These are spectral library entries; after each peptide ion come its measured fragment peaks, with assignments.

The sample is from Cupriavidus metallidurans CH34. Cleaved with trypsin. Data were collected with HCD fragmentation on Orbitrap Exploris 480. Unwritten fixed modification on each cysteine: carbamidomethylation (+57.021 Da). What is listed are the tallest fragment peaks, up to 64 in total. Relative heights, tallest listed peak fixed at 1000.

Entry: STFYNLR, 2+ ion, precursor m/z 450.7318
98.060  82, 101.071  166, 102.055  161, 104.053  76, 110.071  284,
112.087  73 "immonium R-NH3", 115.087  95, 116.070  447, 119.049  72, 120.081  912 "immonium F",
129.102  575, 130.065  79, 130.086  235, 136.075  1000 "immonium Y", 143.081  267,
145.097  71, 147.113  154, 157.097  65, 158.092  77 "y1-NH3", 159.076  94,
161.092  297 "a2", 170.093  67, 171.077  131 "b2-H2O", 173.128  78, 175.087  123,
175.120  398 "y1", 189.087  164 "b2", 193.097  62, 198.087  76, 199.181  64,
201.123  142, 221.128  122, 226.119  83, 233.164  124, 255.145  68,
265.118  77, 271.176  62 "y2-NH3", 272.172  97, 283.145  120, 288.203  219 "y2",
348.068  171, 359.240  76, 379.209  77, 402.246  210 "y3", 443.897  84,
444.230  102, 445.240  77, 445.741  129, 468.294  61, 482.309  165,
501.258  72, 509.764  59, 510.265  162, 515.300  69, 544.282  400,
565.309  493 "y4", 617.355  86, 640.349  232, 657.367  70, 712.378  635 "y5",
730.442  71, 794.424  70, 822.444  121, 823.435  62
Est. probability: 99%

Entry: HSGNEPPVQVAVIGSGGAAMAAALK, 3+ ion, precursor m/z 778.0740
169.097  108, 169.134  227, 171.113  128, 175.119  112, 183.148  226,
186.088  99 "int. GGA", 197.129  111, 198.087  98, 199.071  99, 211.144  187,
216.097  105, 217.137  96, 226.082  108, 227.067  131, 228.134  105,
234.108  144, 243.108  127, 244.092  317, 258.145  117 "int. IGS", 260.196  134 "y2",
298.104  151, 301.188  225, 311.633  113 "b6++", 314.146  101, 315.131  180,
355.124  171, 357.250  1000, 360.157  238 "b7++", 409.694  189 "b8++", 412.142  188,
422.242  130 "int. PPVQ", 429.172  177, 470.332  295, 473.722  432 "b9++", 523.256  632 "b10++",
525.204  288 "b5", 540.204  248, 558.775  377 "b11++", 604.351  113 "y6", 608.309  127 "b12++",
622.247  97 "b6", 626.425  250, 639.277  194, 755.470  234, 770.409  350,
818.373  276 "b8", 860.470  151 "y10", 902.536  714, 946.439  501 "b9", 947.467  319,
971.424  113, 1001.602  426, 1004.519  498 "y12", 1011.564  151, 1070.492  188,
1116.536  287 "b11", 1117.568  265, 1118.590  151, 1183.568  203, 1186.677  177,
1215.612  205 "b12", 1216.631  174, 1243.694  284, 1314.735  211
Est. probability: 99%

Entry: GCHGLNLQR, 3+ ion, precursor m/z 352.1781
110.071  1000 "immonium H", 112.087  79 "immonium R-NH3", 115.087  65, 116.071  87, 129.102  369,
136.076  81, 138.067  45, 143.118  93, 154.061  46, 157.109  50 "y1-H2O",
158.093  76 "y1-NH3", 166.061  77, 167.092  70 "int. HG-CO", 175.118  550 "y1", 195.088  190 "int. HG",
195.110  49, 198.096  236, 204.134  72, 209.139  81, 212.093  232,
220.607  65, 226.155  52, 226.607  46, 235.118  219, 237.136  78,
240.605  47, 246.605  80, 249.118  578, 268.139  117, 269.123  89,
274.186  44, 275.116  78, 283.149  44, 286.152  329 "y2-NH3", 287.074  44,
287.570  62, 297.627  296, 303.177  599 "y2", 319.164  76, 319.663  127,
324.462  49, 324.792  168, 334.148  175, 341.192  56, 346.123  57,
354.170  74, 355.116  85 "b3", 371.238  45, 384.143  44 "a4", 387.272  95,
395.158  50, 412.139  138 "b4", 416.261  419 "y3", 426.247  90, 431.204  51,
496.252  83, 497.230  135 "a5", 513.278  110 "y4-NH3", 525.222  177 "b5", 530.305  137 "y4",
541.274  76, 594.242  67, 622.243  110 "b6-NH3", 683.377  53 "y6-NH3"
Est. probability: 99%